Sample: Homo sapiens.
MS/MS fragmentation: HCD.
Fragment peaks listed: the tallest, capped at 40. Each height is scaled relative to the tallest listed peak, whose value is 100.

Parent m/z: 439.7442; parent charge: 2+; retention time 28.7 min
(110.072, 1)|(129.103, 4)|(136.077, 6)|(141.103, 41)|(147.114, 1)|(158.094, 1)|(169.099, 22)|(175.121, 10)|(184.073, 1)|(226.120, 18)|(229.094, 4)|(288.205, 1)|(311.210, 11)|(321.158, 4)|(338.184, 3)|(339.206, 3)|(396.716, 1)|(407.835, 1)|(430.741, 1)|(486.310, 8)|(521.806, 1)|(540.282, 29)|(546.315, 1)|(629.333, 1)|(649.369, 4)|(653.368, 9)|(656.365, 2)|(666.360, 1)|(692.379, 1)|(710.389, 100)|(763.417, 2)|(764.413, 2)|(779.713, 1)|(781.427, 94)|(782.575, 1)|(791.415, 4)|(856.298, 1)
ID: PAGLTTYR
Match confidence: 99%
Alternative assignments: none in contention
Modified residues: none | Chemical formula: C39H63N11O12 | Calculated monoisotopic mass: 877.4658 Da | Mass error: +9.2 ppm | Backbone bonds with an ion: 6 of 7 | Neutral mass: 877.474 Da | Residues the ladder does not order: none
Peak identities: 136.08 [immonium Y] | 141.10 [a_2] | 158.09 [y_1-NH3] | 169.10 [b_2] | 175.12 [y_1] | 226.12 [b_3] | 311.21 [a_4] | 321.16 [y_2-NH3] | 338.18 [y_2] | 339.21 [b_4] | 430.74 [prec-H2O^2] | 540.28 [y_4] | 653.37 [y_5] | 692.38 [y_6-H2O] | 710.39 [y_6] | 763.42 [y_7-H2O] | 781.43 [y_7]